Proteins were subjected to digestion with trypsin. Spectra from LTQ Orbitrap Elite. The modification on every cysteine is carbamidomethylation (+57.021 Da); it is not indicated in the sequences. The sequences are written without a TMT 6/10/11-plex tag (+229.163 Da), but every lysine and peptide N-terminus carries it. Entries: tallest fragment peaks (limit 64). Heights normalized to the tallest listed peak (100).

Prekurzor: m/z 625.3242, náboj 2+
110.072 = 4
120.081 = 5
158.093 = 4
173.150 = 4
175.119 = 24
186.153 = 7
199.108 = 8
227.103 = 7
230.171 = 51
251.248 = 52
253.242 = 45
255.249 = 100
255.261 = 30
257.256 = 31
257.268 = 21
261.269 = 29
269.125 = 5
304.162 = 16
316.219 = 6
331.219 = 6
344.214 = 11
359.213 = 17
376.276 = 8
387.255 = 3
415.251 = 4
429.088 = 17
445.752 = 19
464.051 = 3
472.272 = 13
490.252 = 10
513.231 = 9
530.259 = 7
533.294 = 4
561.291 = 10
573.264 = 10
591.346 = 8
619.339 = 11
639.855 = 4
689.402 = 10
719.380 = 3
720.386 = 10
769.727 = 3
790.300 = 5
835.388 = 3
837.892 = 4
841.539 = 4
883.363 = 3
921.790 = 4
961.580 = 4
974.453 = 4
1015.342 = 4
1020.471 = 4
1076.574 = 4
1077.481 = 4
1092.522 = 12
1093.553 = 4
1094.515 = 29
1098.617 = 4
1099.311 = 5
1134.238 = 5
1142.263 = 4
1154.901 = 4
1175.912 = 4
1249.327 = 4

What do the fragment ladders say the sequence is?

Converting the precursor at m/z 625.3242 (2+) to neutral mass gives 1248.634 Da.

For the y series, read from the C-terminus and start from water plus a proton (19.018):
y1 175.119: +156.101 = R
y2 304.162: +129.043 = E
y4 530.259: +226.097 = perhaps E + P (order unknown)
y? 835.388: +305.129 = an unread stretch
Intact peptide (MH+) less the final y ion: 414.25 = perhaps A + N, or G + Q, after taking off the terminal +229.16 (order unknown)

The b ladder begins at 1.007 (a proton) and is read from the N-terminus:
b1 344.214: +343.207 = N with the terminal +229.16
b2 415.251: +71.037 = A
b3 472.272: +57.021 = G
b4 619.339: +147.067 = F
b5 720.386: +101.047 = T

So far the sequence reads NAGFT<gap 226.097>ER, with masses in place of the unread parts.

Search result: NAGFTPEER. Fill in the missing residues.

PE weighs 226.095, for the gap of 226.097.
Its calculated mass is 1248.630 Da, and the precursor gives 1248.634.

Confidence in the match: 99%
Labelled peaks:
y(1) 175.119
y(2) 304.162
y(4) 530.259
y(7) 835.388
b(1) 344.214
b(2) 415.251
b(3) 472.272
b(4) 619.339
b(5) 720.386
y(1)-17 158.093
y(4)-17 513.231
a(1) 316.219
a(2) 387.255
a(4) 591.346
immonium F 120.081
tag ion 230.171